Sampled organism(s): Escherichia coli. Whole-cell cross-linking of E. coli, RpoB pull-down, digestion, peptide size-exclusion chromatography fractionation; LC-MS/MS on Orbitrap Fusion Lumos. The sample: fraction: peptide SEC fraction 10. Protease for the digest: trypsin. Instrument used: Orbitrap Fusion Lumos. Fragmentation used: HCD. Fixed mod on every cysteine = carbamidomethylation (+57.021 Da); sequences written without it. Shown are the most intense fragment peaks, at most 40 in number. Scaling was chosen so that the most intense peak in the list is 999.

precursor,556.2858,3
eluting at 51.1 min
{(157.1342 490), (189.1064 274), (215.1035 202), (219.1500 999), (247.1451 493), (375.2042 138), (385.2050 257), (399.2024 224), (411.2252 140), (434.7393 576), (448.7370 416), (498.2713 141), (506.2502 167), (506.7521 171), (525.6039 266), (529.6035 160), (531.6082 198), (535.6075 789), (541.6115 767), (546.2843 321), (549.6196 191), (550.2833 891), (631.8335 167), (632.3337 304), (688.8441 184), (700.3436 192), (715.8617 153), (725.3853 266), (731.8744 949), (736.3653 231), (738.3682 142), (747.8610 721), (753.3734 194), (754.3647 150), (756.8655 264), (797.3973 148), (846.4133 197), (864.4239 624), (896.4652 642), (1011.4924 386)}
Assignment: VFQTHSPVVDSISVK plus an aluminium ion in place of three protons (+23.958 Da), site not determined, weak, 40%; else another sequence or form, weak, 60%
Annotation: 247.1451 (b2) | 375.2042 (b3) | 700.3436 (b6) | 797.3973 (b7) | 399.2024 (b7^2) | 896.4652 (b8) | 448.7370 (b8^2) | 498.2713 (b9^2) | 753.3734 (y7-H2O) | 754.3647 (y7-NH3) | 219.1500 (a2) | 550.2833 (precursor-H2O^3)